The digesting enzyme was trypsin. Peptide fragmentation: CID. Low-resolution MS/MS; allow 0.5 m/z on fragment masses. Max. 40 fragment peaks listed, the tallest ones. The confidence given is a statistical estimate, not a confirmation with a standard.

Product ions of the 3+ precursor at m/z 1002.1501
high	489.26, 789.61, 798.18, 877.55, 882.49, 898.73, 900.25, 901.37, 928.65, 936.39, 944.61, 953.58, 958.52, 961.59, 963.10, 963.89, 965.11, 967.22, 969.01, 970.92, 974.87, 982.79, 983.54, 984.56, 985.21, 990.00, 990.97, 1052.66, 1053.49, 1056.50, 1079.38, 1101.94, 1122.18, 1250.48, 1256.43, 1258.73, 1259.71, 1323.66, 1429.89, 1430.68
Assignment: LM(ox)NGDNTGPINIGNPGEFTMLELAENVK, probability 0.60 or anything else, probability 0.40
Peak assignments:
  489.26 y4
  789.61 y14++
  1101.94 b21++
  1122.18 y21++
  1256.43 b12
  1258.73 b24++
  1429.89 b27++